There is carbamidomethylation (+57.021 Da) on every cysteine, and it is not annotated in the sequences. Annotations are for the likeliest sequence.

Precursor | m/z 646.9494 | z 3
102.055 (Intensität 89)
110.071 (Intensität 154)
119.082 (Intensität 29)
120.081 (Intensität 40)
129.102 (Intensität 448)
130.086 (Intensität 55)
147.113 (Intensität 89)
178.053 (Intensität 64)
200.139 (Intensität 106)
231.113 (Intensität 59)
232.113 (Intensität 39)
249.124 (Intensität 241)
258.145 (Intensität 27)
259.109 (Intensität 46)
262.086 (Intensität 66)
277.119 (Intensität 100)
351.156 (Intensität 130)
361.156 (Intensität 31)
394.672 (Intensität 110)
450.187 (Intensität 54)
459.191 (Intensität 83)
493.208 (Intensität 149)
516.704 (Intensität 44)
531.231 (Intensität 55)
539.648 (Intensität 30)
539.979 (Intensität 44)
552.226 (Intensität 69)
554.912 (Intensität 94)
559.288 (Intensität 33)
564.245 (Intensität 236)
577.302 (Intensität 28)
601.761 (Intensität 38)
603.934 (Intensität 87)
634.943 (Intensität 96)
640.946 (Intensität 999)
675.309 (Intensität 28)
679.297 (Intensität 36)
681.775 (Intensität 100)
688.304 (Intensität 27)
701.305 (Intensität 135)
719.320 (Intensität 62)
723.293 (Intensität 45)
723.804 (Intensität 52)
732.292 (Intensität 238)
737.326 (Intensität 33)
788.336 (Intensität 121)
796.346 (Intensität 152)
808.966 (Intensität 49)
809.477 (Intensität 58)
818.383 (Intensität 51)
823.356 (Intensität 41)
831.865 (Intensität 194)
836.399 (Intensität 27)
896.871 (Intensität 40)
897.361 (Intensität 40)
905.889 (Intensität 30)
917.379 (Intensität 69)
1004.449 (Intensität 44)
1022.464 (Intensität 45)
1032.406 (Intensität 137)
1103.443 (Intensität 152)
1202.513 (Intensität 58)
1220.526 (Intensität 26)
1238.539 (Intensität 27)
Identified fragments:
147.113	y1
493.208	y4
564.245	y5
701.305	y6
351.156	y6^2
788.336	y7
394.672	y7^2
917.379	y8
459.191	y8^2
1032.406	y9
516.704	y9^2
1103.443	y10
552.226	y10^2
1202.513	y11
601.761	y11^2
681.775	y12^2
732.292	y13^2
796.346	y14^2
531.231	y14^3
831.865	y15^2
554.912	y15^3
603.934	y16^3
277.119	b2
577.302	b5
737.326	b6
836.399	b7
1022.464	b9
1238.539	b11
688.304	b12^2
896.871	b16^2
129.102	y1-H2O
130.086	y1-NH3
258.145	y2-H2O
450.187	y8-H2O^2
723.293	y13-H2O^2
259.109	b2-H2O
559.288	b5-H2O
719.320	b6-H2O
818.383	b7-H2O
1004.449	b9-H2O
1220.526	b11-H2O
679.297	b12-H2O^2
102.055	a1
249.124	a2
640.946	p-H2O^3
200.139	internal AK
262.086	internal TC
361.156	internal TCV
110.071	imm. H
120.081	imm. F
Possible sequences:
1) EFAKTCVADESHAGCEK (confident)
Chemical formula: C79H123N23O30S2
Precursor error: +0.8 ppm
Explained intensity: 89%
Protein match: Albumin (ALB, P02769)
Residues whose order the peaks leave open: G14-E16

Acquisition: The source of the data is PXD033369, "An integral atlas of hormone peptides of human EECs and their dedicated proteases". The biological source of the sample is Homo sapiens. Human ileum-derived organoids with doxycycline-inducible NEUROG3 were differentiated into enteroendocrine cells to study prohormone processing. CRISPR-Cas9 knockouts of hormone-processing proteases (PCSK1, PCSK2, PCSK1/PCSK2, CPE, CPB1 and others) were compared with parental and wild-type sibling clones by peptidomics of intracellular lysates and stimulated secretomes, in technical triplicates. Experimental condition: genotype: wild type. Peptides analyzed as is, no protease digest. Data acquired on Orbitrap Exploris 480.